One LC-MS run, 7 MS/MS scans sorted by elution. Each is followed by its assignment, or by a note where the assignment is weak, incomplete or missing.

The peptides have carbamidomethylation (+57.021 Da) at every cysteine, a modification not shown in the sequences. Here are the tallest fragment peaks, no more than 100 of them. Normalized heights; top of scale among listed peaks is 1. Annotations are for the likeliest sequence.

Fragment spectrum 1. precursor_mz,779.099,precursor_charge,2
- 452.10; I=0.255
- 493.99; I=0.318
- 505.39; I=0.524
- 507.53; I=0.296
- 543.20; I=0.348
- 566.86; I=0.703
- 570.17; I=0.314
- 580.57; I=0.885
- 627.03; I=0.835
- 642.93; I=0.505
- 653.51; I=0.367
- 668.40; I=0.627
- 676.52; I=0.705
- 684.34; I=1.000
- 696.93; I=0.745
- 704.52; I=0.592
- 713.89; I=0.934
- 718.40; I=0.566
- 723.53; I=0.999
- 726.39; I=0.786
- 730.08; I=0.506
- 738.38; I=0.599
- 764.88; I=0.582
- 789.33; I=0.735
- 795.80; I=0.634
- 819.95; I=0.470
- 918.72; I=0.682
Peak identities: no assignments
Best hit: not identified

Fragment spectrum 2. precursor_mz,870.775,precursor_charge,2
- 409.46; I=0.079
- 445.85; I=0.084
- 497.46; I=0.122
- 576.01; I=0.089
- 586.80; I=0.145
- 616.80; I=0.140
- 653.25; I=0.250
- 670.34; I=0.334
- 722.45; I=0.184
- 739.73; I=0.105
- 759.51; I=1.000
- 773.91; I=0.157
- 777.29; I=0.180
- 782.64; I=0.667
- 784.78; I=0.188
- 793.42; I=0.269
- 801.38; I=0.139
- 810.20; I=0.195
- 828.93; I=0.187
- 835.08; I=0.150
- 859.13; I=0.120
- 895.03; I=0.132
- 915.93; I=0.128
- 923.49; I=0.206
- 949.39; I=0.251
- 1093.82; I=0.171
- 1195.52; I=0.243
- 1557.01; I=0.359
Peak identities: no assignments
Best hit: none found

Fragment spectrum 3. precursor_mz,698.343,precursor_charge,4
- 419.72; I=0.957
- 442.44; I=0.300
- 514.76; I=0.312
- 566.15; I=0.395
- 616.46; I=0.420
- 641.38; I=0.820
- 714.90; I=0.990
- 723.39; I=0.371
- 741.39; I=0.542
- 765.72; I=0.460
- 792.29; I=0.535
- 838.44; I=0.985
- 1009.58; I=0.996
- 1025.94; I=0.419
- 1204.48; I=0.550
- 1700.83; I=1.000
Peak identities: 1009.58 = y(10), 641.38 = y(13)^2+ +GSK, 714.90 = y(14)^2+ +F, 1204.48 = b(10)
Best hit: [Gln->pyro-Glu]-QQEQPHTDQESAFGSKPSPARPVSAK
Estimated probability: 60%

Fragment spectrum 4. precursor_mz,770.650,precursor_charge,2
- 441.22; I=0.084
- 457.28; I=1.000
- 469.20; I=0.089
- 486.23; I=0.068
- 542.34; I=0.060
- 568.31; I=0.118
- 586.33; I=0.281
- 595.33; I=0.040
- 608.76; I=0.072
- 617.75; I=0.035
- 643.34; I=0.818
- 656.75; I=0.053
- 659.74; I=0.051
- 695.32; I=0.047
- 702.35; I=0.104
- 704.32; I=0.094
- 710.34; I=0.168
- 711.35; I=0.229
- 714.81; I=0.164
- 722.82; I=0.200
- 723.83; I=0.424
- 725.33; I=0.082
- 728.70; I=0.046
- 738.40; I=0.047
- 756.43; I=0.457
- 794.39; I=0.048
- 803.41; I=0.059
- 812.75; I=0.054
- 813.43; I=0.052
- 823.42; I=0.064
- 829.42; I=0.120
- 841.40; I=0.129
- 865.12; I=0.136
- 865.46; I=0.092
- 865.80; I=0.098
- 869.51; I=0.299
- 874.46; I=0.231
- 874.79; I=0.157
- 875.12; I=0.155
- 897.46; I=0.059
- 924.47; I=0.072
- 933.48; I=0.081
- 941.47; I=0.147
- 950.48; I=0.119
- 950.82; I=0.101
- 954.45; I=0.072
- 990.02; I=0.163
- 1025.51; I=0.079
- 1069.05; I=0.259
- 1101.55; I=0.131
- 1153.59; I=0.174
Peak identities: no assignments
Best hit: not identified

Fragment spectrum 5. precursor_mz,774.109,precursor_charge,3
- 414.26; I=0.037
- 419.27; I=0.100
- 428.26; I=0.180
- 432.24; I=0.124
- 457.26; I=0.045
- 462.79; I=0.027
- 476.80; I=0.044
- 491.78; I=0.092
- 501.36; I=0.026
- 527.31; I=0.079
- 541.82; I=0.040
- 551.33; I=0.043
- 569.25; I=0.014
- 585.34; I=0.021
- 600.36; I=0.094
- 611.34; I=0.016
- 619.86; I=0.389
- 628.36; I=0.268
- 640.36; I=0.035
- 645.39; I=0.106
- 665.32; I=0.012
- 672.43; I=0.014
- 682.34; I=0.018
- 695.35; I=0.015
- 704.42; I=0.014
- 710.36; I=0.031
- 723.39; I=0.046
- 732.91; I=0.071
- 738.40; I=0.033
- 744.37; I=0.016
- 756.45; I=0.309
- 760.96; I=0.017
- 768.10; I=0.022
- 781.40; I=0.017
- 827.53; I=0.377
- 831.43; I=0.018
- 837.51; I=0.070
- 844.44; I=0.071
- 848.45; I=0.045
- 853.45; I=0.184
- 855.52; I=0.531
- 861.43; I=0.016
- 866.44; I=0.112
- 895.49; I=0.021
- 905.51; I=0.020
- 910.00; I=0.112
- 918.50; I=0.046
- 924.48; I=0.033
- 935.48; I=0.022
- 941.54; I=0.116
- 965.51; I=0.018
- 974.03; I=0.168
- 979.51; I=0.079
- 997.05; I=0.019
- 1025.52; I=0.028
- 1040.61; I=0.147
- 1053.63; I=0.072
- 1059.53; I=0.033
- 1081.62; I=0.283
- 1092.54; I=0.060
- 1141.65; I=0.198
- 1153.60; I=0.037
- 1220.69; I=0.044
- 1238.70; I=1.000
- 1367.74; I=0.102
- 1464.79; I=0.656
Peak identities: no assignments
Best hit: no confident match

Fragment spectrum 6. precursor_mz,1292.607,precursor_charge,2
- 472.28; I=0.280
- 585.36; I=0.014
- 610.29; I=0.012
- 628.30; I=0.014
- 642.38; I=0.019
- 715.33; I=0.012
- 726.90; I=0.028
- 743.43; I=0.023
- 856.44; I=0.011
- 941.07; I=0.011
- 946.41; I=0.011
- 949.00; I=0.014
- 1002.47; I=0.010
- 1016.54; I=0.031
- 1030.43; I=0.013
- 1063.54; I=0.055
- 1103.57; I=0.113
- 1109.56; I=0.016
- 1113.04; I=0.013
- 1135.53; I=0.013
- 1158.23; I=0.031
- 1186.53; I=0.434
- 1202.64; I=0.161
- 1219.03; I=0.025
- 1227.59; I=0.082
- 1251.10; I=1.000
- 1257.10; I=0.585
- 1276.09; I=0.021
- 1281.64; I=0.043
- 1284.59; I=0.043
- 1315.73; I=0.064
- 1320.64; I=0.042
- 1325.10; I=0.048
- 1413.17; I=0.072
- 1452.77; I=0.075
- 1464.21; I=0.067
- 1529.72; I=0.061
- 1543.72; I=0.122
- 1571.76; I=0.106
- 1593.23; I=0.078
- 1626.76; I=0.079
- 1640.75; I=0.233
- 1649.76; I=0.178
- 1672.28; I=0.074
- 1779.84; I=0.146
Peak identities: no assignments
Best hit: none found

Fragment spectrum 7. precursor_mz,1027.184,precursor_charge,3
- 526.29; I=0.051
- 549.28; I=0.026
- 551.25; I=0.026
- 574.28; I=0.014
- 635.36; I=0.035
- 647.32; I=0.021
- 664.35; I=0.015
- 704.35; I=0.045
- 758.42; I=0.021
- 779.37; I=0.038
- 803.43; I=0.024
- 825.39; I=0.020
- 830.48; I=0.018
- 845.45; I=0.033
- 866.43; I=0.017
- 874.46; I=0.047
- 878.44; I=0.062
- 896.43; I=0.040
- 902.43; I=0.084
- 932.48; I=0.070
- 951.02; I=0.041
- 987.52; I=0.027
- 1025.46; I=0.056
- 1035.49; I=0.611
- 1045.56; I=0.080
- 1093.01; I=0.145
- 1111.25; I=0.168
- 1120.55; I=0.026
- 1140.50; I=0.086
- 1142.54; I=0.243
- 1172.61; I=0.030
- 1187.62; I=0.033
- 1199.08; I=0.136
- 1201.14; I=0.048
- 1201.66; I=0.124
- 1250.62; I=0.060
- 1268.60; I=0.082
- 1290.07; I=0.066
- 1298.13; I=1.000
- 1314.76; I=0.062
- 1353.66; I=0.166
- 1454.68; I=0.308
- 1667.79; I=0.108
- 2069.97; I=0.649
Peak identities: no assignments
Best hit: no peptide assigned

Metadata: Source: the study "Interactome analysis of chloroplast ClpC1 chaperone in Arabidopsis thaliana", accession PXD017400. Origin (species): Arabidopsis thaliana. The sample: material: rosette leaf, StrepTactin affinity eluate. The proteins underwent trypsin digestion. Measured on Q Exactive.